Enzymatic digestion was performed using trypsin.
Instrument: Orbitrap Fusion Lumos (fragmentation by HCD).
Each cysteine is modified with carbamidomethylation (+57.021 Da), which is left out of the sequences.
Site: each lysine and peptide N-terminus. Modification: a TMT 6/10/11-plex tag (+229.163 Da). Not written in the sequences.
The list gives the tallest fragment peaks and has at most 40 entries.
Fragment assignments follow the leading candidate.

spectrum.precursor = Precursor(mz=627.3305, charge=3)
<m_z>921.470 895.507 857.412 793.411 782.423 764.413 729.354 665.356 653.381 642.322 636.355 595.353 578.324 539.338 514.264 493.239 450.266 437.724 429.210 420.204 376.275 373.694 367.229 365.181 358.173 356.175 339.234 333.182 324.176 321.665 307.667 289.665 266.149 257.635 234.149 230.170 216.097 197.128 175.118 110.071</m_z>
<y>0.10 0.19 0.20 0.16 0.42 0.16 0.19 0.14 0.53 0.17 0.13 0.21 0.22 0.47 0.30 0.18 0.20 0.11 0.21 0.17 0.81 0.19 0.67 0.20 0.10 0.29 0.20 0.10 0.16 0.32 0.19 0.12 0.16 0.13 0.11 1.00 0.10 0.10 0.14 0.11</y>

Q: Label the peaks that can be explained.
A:
376.275: y1
539.338: y2
653.381: y3
782.423: y4
895.507: y5
367.229: b1
514.264: b2
257.635: b2(2+)
642.322: b3
321.665: b3(2+)
729.354: b4
365.181: b4(2+)
857.412: b5
429.210: b5(2+)
493.239: b6(2+)
636.355: y3-NH3
764.413: y4-H2O
450.266: b2-CH4SO
578.324: b3-CH4SO
665.356: b4-CH4SO
356.175: b4-H2O(2+)
793.411: b5-CH4SO
420.204: b5-H2O(2+)
921.470: b6-CH4SO
339.234: a1
216.097: int QS
110.071: imm H
230.170: whole tag

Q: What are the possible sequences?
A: HM(ox)QSQQLENYK - very strong

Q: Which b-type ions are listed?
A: b1, b2, b3, b4, b5 and b6.

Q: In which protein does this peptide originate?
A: Dystrobrevin binding protein 1 (A0A8D0Y6M5), residues 149 to 159 (not unique: other genes encoding it, 6).

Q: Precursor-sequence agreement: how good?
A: With a calculated m/z of 627.3294, the error comes to +1.7 ppm.

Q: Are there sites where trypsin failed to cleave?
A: Missed cleavages: none.